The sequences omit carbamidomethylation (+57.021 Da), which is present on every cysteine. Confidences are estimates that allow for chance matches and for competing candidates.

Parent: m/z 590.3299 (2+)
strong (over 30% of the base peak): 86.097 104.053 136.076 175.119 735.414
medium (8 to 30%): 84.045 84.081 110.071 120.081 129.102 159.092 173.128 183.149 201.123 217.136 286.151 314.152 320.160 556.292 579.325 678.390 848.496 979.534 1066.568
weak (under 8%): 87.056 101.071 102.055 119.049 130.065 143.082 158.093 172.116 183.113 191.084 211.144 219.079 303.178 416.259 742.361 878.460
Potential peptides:
1. LSMLGVYLQR (99%)
Modified residues: none
Theoretical neutral mass: 1178.6482 Da
Intensity explained: 78%
Bonds covered: 9 of 9
Neutral mass: 1178.645 Da
Annotation: 84.05 = imm. Q-NH3, 86.10 = imm. L/I, 101.07 = imm. Q, 104.05 = imm. M, 136.08 = imm. Y, 158.09 = y1-NH3, 173.13 = a2, 175.12 = y1, 183.11 = b2-H2O, 191.08 = internal SM-CO, 201.12 = b2, 219.08 = internal SM, 286.15 = y2-NH3, 303.18 = y2, 314.15 = b3-H2O, 320.16 = internal GVY, 416.26 = y3, 579.33 = y4, 678.39 = y5, 735.41 = y6, 848.50 = y7, 979.53 = y8, 1066.57 = y9

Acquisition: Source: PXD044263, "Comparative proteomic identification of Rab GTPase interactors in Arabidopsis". The sample analysed here came from Arabidopsis thaliana. Sample conditions: strain: Col-0; material: roots; treatment: naphthyl acetic acid; dose: 5 µM; time: 3 days after treatment (17 days growth); medium: 0.3x Murashige and Skoog, 1% sucrose, liquid; extract: anti-GFP co-immunoprecipitation of crosslinked microsomes. Digestion: trypsin. Spectra from Q Exactive.